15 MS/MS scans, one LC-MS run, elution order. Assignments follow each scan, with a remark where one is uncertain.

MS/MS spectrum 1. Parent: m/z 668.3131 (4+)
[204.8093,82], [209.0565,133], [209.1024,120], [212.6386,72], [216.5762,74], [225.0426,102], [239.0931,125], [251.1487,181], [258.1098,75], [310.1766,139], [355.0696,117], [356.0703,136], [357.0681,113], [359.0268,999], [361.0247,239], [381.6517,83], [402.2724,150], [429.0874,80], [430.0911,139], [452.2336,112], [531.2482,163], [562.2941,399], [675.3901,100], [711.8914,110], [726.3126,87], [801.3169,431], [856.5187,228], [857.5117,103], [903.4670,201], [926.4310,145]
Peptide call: YADHDAGAPM[+15.9949]SDVLGHIHAASQVYK picked at isotope +1
Match probability: 60%
Other candidates: another sequence or form, probability 40%
Peak annotations:
310.1766  y2
903.4670  y8
452.2336  y8(2+)
711.8914  y13(2+)
801.3169  b8

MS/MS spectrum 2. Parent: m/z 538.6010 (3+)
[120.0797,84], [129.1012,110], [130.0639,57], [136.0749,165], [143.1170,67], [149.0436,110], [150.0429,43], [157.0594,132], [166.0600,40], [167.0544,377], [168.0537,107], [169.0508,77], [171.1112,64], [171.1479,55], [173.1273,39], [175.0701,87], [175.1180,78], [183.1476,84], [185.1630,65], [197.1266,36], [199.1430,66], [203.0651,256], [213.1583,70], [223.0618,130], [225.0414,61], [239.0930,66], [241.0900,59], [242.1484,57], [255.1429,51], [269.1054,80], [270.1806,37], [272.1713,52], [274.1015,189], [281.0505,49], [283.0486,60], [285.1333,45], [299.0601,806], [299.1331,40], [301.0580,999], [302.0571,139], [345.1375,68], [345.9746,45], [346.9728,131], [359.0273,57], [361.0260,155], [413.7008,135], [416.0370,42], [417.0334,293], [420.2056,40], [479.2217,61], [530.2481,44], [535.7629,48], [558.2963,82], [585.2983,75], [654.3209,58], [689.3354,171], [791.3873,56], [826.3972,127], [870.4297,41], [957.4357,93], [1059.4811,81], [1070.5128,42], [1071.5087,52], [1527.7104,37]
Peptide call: SDAAVVLMHMQGTPR picked at isotope +1
Match probability: 99%
Formula: C67H113N21O21S2
Peak annotations:
175.1180  y1
272.1713  y2
558.2963  y5
689.3354  y6
826.3972  y7
413.7008  y7(2+)
957.4357  y8
479.2217  y8(2+)
1070.5128  y9
535.7629  y9(2+)
585.2983  y10(2+)
203.0651  b2
274.1015  b3
345.1375  b4
255.1429  y2-17
175.0701  a2
242.1484  internal AAV
270.1806  internal AVV
1071.5087  y9+i

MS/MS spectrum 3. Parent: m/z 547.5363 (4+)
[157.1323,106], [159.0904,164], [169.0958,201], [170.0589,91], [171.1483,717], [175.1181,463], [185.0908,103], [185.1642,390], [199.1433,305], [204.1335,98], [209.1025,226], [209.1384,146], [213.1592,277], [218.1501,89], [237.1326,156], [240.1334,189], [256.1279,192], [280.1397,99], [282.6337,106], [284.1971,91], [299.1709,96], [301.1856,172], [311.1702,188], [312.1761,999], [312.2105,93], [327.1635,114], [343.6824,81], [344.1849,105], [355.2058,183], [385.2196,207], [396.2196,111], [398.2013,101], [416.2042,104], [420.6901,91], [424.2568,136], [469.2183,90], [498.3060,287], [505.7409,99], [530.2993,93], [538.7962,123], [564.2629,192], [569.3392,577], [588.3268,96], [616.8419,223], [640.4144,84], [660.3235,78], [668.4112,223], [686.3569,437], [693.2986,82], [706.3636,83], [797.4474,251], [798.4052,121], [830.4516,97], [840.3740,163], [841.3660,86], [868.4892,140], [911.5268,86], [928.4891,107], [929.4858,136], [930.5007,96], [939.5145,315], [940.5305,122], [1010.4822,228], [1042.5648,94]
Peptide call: RLDLAVEAAHVGIFEHDHR picked at isotope +2
Match probability: 99%
Formula: C96H149N31O28
Peak annotations:
175.1181  y1
312.1761  y2
564.2629  y4
282.6337  y4(2+)
693.2986  y5
840.3740  y6
420.6901  y6(2+)
1010.4822  y8
505.7409  y8(2+)
416.2042  y10(3+)
385.2196  b3
498.3060  b4
569.3392  b5
668.4112  b6
797.4474  b7
868.4892  b8
939.5145  b9
538.7962  b10(2+)
588.3268  b11(2+)
616.8419  b12(2+)
928.4891  b17-18(2+)
640.4144  a6
911.5268  a9
209.1025  internal AH
209.1384  internal HV-28
237.1326  internal HV
280.1397  internal AAH
284.1971  internal LAV

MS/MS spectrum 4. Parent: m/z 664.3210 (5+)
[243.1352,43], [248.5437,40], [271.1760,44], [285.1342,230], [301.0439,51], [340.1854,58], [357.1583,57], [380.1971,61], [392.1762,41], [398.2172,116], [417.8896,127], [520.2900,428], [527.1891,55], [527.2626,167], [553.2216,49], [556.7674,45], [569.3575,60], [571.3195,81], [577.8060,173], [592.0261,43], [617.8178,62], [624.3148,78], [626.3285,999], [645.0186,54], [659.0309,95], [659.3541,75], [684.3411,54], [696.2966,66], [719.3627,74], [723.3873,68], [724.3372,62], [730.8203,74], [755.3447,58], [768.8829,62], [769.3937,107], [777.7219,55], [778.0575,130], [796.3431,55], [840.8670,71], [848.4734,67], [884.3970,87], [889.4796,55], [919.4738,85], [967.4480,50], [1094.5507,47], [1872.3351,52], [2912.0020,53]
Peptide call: FHLEPMETPVC[+57.0215]HMAVVADPDGNSVTIHRR picked at isotope +2
Match probability: 99%
Formula: C142H223N43O43S3
Peak annotations:
520.2900  y9(2+)
577.8060  y10(2+)
626.3285  y11(2+)
417.8896  y11(3+)
719.3627  y13(2+)
768.8829  y14(2+)
919.4738  y17(2+)
777.7219  y21(3+)
285.1342  b2
398.2172  b3
527.2626  b4
624.3148  b5
755.3447  b6
884.3970  b7
840.8670  b14(2+)
617.8178  y11-17(2+)
967.4480  b8-18
730.8203  b12-18(2+)
796.3431  b13-18(2+)
243.1352  internal LE
340.1854  internal LEP
357.1583  internal PVC[+57.0215]
696.2966  internal PVC[+57.0215]HMA
778.0575  y21(3+)+i

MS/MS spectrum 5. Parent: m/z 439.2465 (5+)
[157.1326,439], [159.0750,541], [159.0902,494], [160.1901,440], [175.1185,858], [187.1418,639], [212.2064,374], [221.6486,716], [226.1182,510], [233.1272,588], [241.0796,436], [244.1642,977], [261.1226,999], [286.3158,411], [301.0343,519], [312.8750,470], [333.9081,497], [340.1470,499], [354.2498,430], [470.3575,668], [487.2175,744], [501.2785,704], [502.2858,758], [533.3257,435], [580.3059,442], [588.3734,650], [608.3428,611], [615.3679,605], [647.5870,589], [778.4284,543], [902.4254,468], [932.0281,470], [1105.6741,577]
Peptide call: SAEQAVQEVALTLVDKHKPK picked at isotope +1
Match probability: 60%
Other candidates: another sequence or form, probability 40%
Peak annotations:
244.1642  y2
533.3257  y9(2+)
159.0750  b2
487.2175  b5
354.2498  y3-18

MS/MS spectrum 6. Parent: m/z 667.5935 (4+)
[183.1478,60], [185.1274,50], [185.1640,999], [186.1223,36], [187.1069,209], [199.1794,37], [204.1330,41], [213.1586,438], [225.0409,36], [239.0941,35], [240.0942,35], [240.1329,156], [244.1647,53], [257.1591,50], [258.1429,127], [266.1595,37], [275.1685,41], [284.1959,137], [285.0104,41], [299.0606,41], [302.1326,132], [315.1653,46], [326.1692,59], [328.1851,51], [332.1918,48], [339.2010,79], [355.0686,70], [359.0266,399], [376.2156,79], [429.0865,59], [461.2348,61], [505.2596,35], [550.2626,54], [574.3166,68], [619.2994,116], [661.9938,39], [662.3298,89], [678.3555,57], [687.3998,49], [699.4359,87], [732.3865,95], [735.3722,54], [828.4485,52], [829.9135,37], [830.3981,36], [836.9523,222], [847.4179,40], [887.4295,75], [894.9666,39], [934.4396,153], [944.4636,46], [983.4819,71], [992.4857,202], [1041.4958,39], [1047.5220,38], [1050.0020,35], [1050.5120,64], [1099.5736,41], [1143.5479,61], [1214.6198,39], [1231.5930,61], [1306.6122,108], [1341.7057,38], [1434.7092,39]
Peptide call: VIAVSVDPLDSHKGW[+15.9949]ISDINETQK
Match probability: 75%
Other candidates: another sequence or form, probability 25%
Peak annotations:
275.1685  y2
376.2156  y3
505.2596  y4
619.2994  y5
732.3865  y6
847.4179  y7
934.4396  y8
1047.5220  y9
1306.6122  y11
1434.7092  y12
829.9135  y14(2+)
887.4295  y15(2+)
992.4857  y17(2+)
661.9938  y17(3+)
1050.0020  y18(2+)
213.1586  b2
284.1959  b3
257.1591  y2-18
258.1429  y2-17
830.3981  y7-17
1231.5930  y10-18
983.4819  y17-18(2+)
1041.4958  y18-17(2+)
185.1640  a2
185.1274  internal IA
186.1223  internal KG
187.1069  internal VS
266.1595  internal HK
302.1326  internal SVD
326.1692  internal DPL
550.2626  internal PLDSH
678.3555  internal PLDSHK
662.3298  y17(3+)+i
1050.5120  y18(2+)+i

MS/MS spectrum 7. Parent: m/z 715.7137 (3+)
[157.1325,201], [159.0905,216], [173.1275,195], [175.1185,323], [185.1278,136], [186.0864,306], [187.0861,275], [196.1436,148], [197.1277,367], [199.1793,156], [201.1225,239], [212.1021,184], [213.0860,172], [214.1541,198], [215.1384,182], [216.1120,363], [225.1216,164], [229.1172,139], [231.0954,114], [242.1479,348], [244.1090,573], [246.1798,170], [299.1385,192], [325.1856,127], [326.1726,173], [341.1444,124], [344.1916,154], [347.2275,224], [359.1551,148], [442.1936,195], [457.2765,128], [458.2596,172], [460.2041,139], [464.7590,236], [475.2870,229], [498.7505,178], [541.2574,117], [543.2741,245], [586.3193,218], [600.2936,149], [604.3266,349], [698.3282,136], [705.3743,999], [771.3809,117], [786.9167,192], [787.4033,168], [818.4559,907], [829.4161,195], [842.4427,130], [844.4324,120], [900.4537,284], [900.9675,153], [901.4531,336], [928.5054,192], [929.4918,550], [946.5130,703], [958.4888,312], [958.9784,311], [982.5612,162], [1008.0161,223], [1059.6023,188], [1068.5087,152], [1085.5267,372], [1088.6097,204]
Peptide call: GWTNKEIANALQITEQTVK picked at isotope +1
Match probability: 99%
Formula: C94H154N26O31
Peak annotations:
246.1798  y2
347.2275  y3
475.2870  y4
604.3266  y5
705.3743  y6
818.4559  y7
946.5130  y8
1059.6023  y9
244.1090  b2
829.4161  b7
900.4537  b8
1085.5267  b10
543.2741  b10(2+)
457.2765  y4-18
458.2596  y4-17
586.3193  y5-18
344.1916  y6-18(2+)
928.5054  y8-18
929.4918  y8-17
464.7590  y8-18(2+)
698.3282  b6-18
498.7505  b9-18(2+)
1068.5087  b10-17
216.1120  a2
157.1325  internal IA-28
173.1275  internal TV-28
185.1278  internal IA
186.0864  internal AN
197.1277  internal IT-18
201.1225  internal TV
213.0860  internal TE-18
214.1541  internal LQ-28
215.1384  internal IT
231.0954  internal TE
242.1479  internal LQ
341.1444  internal TEQ-18
359.1551  internal TEQ
460.2041  internal TEQT
159.0905  W immonium
901.4531  b8+i

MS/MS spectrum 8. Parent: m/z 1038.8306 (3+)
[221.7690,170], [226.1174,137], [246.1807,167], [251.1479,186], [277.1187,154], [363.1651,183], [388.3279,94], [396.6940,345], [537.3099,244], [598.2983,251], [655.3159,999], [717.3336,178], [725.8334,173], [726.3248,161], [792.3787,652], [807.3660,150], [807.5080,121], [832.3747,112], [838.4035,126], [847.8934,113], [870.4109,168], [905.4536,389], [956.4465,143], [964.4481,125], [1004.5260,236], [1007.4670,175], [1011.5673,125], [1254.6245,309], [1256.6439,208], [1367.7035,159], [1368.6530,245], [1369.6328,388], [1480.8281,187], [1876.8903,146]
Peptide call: QSFESSLAHLHTEYLDSYVLHGPYYR picked at isotope +2
Match probability: 90%
Formula: C143H202N36O43
Peak annotations:
598.2983  y4
655.3159  y5
792.3787  y6
396.6940  y6(2+)
905.4536  y7
1004.5260  y8
1254.6245  y10
1369.6328  y11
363.1651  b3
832.3747  b8-18
725.8334  b13-17(2+)
807.3660  b14-17(2+)
964.4481  b17-18(2+)
251.1479  internal HL
277.1187  internal FE

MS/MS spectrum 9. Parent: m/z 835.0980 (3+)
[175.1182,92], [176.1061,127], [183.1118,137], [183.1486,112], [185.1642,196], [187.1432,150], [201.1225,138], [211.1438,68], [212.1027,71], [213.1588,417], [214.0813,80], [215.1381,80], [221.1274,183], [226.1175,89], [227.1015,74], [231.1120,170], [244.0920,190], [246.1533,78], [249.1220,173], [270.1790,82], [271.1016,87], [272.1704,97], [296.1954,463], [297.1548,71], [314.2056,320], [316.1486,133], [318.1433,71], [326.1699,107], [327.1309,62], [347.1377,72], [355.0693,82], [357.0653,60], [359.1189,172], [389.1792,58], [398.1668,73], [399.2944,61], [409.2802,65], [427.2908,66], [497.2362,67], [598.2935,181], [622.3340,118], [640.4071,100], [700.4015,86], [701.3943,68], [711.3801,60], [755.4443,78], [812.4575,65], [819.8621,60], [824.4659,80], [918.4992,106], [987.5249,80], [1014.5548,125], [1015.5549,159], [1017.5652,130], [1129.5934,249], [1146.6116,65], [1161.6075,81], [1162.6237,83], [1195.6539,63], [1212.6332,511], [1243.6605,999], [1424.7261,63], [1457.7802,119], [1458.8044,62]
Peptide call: FTISDIVADQTVPQYLIHDAQK picked at isotope +1
Match probability: 90%
Formula: C113H176N28O36
Peak annotations:
598.2935  y5
711.3801  y6
824.4659  y7
987.5249  y8
1212.6332  y10
249.1220  b2
231.1120  b2-18
221.1274  a2

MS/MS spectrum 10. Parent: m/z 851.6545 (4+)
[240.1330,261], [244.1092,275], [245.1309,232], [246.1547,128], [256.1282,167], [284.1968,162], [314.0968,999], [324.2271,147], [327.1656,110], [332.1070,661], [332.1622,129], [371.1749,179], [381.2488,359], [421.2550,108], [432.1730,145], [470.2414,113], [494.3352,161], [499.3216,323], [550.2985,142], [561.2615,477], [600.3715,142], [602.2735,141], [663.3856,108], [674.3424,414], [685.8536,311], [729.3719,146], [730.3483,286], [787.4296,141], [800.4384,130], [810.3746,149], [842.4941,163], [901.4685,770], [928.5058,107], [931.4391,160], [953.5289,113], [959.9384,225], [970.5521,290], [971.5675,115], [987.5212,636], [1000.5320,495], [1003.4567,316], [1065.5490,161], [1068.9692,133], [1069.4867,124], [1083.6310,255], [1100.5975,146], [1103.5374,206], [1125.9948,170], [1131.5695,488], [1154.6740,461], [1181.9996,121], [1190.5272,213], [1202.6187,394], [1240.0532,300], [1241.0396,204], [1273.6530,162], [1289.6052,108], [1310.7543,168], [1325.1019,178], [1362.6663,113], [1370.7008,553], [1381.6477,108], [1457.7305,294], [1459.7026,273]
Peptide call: DSEVPIIGIVENMSGLEC[+57.0215]PHC[+57.0215]HQHIEVFR picked at isotope +1
Match probability: 99%
Formula: C146H228N42O46S3
Peak annotations:
421.2550  y3
550.2985  y4
663.3856  y5
800.4384  y6
928.5058  y7
1065.5490  y8
1362.6663  y10
1459.7026  y11
730.3483  y11(2+)
810.3746  y12(2+)
931.4391  y14(2+)
959.9384  y15(2+)
1003.4567  y16(2+)
1068.9692  y17(2+)
1125.9948  y18(2+)
1190.5272  y19(2+)
1240.0532  y20(2+)
1325.1019  y22(2+)
1381.6477  y23(2+)
332.1070  b3
1181.9996  y19-17(2+)
314.0968  b3-18
284.1968  internal IIG
324.2271  internal PII
381.2488  internal PIIG
494.3352  internal PIIGI

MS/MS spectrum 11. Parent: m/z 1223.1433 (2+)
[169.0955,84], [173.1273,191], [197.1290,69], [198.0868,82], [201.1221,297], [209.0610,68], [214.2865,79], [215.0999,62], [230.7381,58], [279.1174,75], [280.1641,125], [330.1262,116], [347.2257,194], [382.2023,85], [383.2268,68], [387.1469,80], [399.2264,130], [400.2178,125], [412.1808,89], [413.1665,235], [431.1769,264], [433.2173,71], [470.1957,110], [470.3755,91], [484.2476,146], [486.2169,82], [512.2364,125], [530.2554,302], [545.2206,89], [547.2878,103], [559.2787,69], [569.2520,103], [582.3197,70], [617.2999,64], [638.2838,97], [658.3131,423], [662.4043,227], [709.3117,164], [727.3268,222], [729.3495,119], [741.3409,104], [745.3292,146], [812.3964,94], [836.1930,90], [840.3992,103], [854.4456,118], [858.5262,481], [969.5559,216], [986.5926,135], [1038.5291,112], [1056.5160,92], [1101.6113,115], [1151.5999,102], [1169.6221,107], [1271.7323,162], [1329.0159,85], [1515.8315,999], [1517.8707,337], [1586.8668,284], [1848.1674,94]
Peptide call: TVDDVGSALAPFGLDQPVTTITVK picked at isotope +1
Match probability: 99%
Formula: C109H178N26O37
Peak annotations:
347.2257  y3
662.4043  y6
858.5262  y8
986.5926  y9
1101.6113  y10
1271.7323  y12
1515.8315  y14
1586.8668  y15
201.1221  b2
431.1769  b4
745.3292  b8
969.5559  y9-17
413.1665  b4-18
512.2364  b5-18
569.2520  b6-18
727.3268  b8-18
840.3992  b9-18
173.1273  a2
169.0955  internal AP
197.1290  internal PV
215.0999  internal VD
330.1262  internal VDD
387.1469  internal DDVG
530.2554  internal PFGLD
658.3131  internal PFGLDQ

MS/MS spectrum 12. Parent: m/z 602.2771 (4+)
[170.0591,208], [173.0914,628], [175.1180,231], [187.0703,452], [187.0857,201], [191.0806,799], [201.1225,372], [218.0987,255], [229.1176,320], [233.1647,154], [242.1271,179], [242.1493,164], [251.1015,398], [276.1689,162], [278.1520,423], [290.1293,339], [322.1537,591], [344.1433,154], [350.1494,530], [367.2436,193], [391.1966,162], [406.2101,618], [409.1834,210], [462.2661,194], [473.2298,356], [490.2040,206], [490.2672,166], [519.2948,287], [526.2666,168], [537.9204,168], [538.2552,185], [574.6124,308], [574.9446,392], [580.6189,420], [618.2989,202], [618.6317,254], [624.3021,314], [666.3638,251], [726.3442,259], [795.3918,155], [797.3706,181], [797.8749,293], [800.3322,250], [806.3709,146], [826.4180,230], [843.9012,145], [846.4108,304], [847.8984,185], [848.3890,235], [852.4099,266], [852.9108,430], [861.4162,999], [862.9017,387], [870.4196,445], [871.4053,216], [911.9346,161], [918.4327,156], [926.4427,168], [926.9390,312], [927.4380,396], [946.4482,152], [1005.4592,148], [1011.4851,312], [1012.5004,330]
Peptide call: ADYWMPLRPESDGALFLGAMK + a calcium ion in place of two protons (+37.947 Da) (site open)
Match probability: 40%
Other candidates: another sequence or form, probability 60%
Peak annotations:
278.1520  y2
406.2101  y4
519.2948  y5
666.3638  y6
870.4196  y16(2+)
580.6189  y16(3+)
624.3021  y17(3+)
187.0703  b2
861.4162  y16-18(2+)
926.9390  y17-18(2+)
927.4380  y17-17(2+)
242.1493  internal GAL
367.2436  internal PLR

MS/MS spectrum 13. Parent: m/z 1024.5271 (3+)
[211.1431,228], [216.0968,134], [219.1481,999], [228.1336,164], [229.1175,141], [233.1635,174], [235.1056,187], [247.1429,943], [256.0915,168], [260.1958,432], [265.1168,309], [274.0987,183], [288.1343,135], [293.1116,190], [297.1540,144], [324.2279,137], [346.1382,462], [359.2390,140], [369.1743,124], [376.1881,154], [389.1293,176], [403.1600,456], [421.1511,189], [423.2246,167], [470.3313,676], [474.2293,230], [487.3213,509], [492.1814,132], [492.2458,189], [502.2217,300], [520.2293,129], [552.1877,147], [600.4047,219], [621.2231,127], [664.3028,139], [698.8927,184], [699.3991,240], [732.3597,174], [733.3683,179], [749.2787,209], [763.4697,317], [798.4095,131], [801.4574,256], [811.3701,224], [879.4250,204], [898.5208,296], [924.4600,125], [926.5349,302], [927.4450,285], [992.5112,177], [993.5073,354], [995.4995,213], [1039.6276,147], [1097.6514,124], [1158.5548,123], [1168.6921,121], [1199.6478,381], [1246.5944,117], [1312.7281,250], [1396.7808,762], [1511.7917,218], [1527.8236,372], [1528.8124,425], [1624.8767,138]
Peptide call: VFIDGTFYGDTDILDPMAAKGEIEPLLK picked at isotope +3
Match probability: 90%
Formula: C141H218N30O44S
Peak annotations:
260.1958  y2
470.3313  y4
898.5208  y8
1097.6514  y10
1168.6921  y11
1396.7808  y13
698.8927  y13(2+)
1624.8767  y15
247.1429  b2
219.1481  a2
324.2279  internal PLL
376.1881  internal FID
389.1293  internal GDTD
699.3991  y13(2+)+i

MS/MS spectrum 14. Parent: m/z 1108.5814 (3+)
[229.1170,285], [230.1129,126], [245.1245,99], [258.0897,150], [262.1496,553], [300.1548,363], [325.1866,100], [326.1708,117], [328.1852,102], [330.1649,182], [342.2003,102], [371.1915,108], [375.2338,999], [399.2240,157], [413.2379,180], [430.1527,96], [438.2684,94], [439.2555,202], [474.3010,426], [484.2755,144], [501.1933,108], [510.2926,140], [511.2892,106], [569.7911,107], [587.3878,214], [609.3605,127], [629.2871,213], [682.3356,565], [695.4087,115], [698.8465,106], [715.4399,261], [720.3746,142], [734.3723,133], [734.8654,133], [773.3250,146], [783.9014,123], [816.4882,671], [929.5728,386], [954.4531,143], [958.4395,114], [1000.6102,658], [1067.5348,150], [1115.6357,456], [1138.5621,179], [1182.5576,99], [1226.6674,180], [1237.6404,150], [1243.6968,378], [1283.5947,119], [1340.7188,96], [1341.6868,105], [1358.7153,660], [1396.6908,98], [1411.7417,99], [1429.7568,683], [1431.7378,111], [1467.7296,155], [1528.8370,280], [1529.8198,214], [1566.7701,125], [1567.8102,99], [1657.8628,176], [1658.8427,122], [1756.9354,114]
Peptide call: TIDPC[+57.0215]WGKPDIIAVVEVADQDALTQLVLSR picked at isotope +1
Match probability: 99%
Formula: C147H240N38O47S
Peak annotations:
262.1496  y2
375.2338  y3
474.3010  y4
587.3878  y5
715.4399  y6
816.4882  y7
929.5728  y8
1000.6102  y9
1115.6357  y10
1243.6968  y11
1358.7153  y12
1429.7568  y13
1528.8370  y14
1657.8628  y15
1756.9354  y16
330.1649  b3
773.3250  b6
958.4395  b8
1283.5947  b11
1396.6908  b12
698.8465  b12(2+)
1467.7296  b13
734.3723  b13(2+)
783.9014  b14(2+)
245.1245  y2-17
1226.6674  y11-17
1340.7188  y12-18
1341.6868  y12-17
1411.7417  y13-18
229.1170  internal ID
230.1129  internal TQ
258.0897  internal PC[+57.0215]
300.1548  internal EVA
326.1708  internal IDP
328.1852  internal VVE
342.2003  internal DII
399.2240  internal AVVE
413.2379  internal DIIA
430.1527  internal ADQD
439.2555  internal PDII
510.2926  internal PDIIA
609.3605  internal PDIIAV
629.2871  internal PC[+57.0215]WGK

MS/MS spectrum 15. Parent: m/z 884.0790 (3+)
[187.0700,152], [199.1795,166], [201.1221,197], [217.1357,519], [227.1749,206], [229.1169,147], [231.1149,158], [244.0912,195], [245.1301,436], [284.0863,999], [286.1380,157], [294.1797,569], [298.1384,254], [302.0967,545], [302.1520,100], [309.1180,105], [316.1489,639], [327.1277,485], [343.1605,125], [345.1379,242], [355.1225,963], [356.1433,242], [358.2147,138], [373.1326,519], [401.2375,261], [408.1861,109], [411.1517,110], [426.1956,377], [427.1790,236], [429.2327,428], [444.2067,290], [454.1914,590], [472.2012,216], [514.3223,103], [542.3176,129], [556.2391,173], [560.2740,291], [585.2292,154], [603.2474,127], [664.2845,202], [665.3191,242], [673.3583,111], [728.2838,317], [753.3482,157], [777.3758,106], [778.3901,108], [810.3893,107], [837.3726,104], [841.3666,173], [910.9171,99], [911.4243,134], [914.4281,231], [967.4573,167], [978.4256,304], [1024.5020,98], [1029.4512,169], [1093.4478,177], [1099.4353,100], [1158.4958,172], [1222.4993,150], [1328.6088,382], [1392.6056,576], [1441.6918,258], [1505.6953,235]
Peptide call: EGDAVMILSDILGLEDHLGDM[+15.9949]DFK picked at isotope +1
Match probability: 99%
Formula: C114H181N27O41S2
Peak annotations:
294.1797  y2
556.2391  y4
728.2838  y6
841.3666  y7
978.4256  y8
1093.4478  y9
1222.4993  y10
1392.6056  y12
1505.6953  y13
753.3482  y13(2+)
910.9171  y16(2+)
967.4573  y17(2+)
187.0700  b2
302.0967  b3
373.1326  b4
472.2012  b5
603.2474  b6
327.1277  y5-18(2+)
777.3758  y7-64
914.4281  y8-64
1029.4512  y9-64
1158.4958  y10-64
1328.6088  y12-64
1441.6918  y13-64
284.0863  b3-18
355.1225  b4-18
454.1914  b5-18
585.2292  b6-18
345.1379  a4
444.2067  a5
199.1795  internal IL-28
201.1221  internal LS
217.1357  internal MI-28
227.1749  internal IL
229.1169  internal DI
231.1149  internal VM
244.0912  internal GDA
245.1301  internal MI
286.1380  internal DAV
298.1384  internal LSD-18
302.1520  internal AVM
316.1489  internal LSD
343.1605  internal GDAV
358.2147  internal MIL
429.2327  internal ILSD
911.4243  y16(2+)+i

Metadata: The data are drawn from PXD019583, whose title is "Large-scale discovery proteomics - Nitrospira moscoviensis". The biological source of the sample is Nitrospira moscoviensis. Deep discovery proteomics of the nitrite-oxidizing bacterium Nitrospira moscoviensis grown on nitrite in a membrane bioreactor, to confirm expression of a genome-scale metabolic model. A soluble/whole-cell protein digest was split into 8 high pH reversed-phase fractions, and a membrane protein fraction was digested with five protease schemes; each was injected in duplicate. Experimental condition: run type: fraction series; strain: M-1; genome: NZ_CP011801.1; material: cells; medium: NOB mineral salts medium with nitrite; setting: membrane bioreactor, steady state; extract: soluble protein fraction, high pH reversed-phase fractionated; fraction: high pH fraction 6. Enzymatic digestion was performed using trypsin. The instrument used was Q Exactive.